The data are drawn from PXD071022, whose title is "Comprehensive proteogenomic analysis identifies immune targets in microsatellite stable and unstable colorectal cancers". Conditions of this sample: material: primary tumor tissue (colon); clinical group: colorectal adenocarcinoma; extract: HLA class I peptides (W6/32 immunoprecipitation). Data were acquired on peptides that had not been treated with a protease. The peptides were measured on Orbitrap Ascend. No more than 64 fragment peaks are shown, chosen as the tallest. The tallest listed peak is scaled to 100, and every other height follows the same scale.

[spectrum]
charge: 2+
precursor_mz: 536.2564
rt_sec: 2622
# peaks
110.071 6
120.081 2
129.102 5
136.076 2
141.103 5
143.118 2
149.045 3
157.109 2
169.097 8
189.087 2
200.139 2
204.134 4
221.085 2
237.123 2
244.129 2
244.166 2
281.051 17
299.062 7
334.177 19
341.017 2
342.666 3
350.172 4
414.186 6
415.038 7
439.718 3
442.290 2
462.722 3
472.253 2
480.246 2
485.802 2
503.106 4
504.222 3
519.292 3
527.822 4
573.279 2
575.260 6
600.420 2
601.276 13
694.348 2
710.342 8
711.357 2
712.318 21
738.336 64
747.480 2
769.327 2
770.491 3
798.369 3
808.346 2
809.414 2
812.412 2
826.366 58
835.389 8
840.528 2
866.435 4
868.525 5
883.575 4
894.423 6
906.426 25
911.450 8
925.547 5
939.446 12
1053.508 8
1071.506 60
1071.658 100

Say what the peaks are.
[(738.336, "b6"), (1071.506, "precursor"), (906.426, "b8"), (334.177, "y3"), (601.276, "b5"), (835.389, "b7"), (710.342, "a6"), (110.071, "immonium H"), (573.279, "a5"), (120.081, "immonium F"), (237.123, "y2")]

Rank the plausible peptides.
RSMPEHPAF 0.95

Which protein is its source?
TBC1 domain family member 9B (TBC1D9B, Q66K14), residues 559 to 567.

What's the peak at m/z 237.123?
m/z 237.123 corresponds to y2, i.e. the last 2 residues (AF), charge 1+.

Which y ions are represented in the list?
y2 and y3.